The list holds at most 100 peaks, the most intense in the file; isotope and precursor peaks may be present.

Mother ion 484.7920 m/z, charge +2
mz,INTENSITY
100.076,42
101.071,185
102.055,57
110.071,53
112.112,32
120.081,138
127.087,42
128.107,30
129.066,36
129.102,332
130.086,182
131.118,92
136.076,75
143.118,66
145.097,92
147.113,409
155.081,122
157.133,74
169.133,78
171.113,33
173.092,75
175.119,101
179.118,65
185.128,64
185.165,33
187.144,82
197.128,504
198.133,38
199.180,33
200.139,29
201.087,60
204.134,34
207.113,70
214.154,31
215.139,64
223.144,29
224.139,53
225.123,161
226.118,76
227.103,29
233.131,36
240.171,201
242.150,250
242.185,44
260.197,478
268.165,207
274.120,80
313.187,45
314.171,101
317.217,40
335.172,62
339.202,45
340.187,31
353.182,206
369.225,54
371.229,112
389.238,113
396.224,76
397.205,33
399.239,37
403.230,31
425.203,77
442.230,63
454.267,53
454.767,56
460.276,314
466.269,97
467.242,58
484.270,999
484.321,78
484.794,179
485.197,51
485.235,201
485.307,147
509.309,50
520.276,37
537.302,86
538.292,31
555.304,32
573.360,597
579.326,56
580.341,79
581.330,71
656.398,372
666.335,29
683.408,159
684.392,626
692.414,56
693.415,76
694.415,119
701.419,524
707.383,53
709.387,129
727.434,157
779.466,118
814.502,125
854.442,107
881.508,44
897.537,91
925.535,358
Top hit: AT(-h2o)LQLAEIK (prob. 0.85)
Modified residues: dehydration on T2 | Molecular formula: C44H77N11O13 | Mass error: -0.8 ppm | Backbone bonds with an ion: 8 of 8 | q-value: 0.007 | Measured neutral mass: 967.569 Da | Residues whose order the peaks leave open: none
Peak identities:
  101.071 immonium Q
  102.055 immonium E
  127.087 a2
  129.102 y1-H2O
  130.086 y1-NH3
  147.113 y1
  155.081 b2
  157.133 internal-LA-CO
  169.133 internal-T(-h2o)L-CO
  173.092 internal-AE-CO
  179.118 internal-T(-h2o)L-H2O
  185.128 internal-LA
  197.128 internal-T(-h2o)L
  198.133 internal-T(-h2o)L M+1
  201.087 internal-AE
  214.154 internal-LQ-CO
  240.171 a3
  242.150 internal-LQ
  242.185 y2-H2O
  260.197 y2
  268.165 b3
  313.187 internal-QLA
  314.171 internal-LAE
  371.229 y3-H2O
  389.238 y3
  396.224 b4
  399.239 y7-NH3(2+)
  442.230 internal-QLAE
  460.276 y4
  484.794 precursor(2+)
  509.309 b5
  573.360 y5
  580.341 b6
  683.408 y6-H2O
  684.392 y6-NH3
  701.419 y6
  709.387 b7
  814.502 y7
  897.537 y8

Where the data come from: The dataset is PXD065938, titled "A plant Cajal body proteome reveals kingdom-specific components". The biological source of the sample is Nicotiana benthamiana. Proteins were proteolysed with trypsin. Fragment m/z values are singly charged equivalents where a charge could be assigned, and as recorded otherwise.